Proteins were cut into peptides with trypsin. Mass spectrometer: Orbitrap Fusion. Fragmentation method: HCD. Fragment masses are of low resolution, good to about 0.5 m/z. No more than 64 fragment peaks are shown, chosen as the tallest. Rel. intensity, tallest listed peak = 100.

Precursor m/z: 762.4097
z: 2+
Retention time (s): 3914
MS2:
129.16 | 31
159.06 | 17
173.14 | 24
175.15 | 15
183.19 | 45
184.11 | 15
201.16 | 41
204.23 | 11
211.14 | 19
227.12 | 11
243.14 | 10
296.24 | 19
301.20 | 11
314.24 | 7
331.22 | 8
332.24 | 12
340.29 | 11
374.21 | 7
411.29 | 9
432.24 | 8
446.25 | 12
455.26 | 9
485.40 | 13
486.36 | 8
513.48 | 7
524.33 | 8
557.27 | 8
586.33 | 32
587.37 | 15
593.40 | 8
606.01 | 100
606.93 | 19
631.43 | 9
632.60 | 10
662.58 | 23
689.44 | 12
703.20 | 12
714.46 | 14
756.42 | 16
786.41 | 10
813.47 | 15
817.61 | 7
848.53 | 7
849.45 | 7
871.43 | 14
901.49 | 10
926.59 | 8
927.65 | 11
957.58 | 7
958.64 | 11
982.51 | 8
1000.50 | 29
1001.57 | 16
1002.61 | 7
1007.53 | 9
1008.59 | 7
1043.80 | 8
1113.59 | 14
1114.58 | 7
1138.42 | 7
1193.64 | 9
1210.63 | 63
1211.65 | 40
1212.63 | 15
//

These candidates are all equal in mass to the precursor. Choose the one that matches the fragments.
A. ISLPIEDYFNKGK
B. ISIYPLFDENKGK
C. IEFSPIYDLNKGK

Best fit: A

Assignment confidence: 0.99
Assignments:
m/z 204.23: y2
m/z 332.24: y3
m/z 446.25: y4
m/z 593.40: y5
m/z 756.42: y6
m/z 871.43: y7
m/z 1000.50: y8
m/z 1113.59: y9
m/z 557.27: y9^2+
m/z 1210.63: y10
m/z 606.01: y10^2+
m/z 662.58: y11^2+
m/z 201.16: b2
m/z 411.29: b4
m/z 524.33: b5
m/z 689.44: b12^2+
m/z 129.16: y1-18
m/z 982.51: y8-18
m/z 1193.64: y10-17
m/z 183.19: b2-18
m/z 296.24: b3-18
m/z 173.14: a2
m/z 1001.57: y8 isotope
m/z 1114.58: y9 isotope
m/z 1211.65: y10 isotope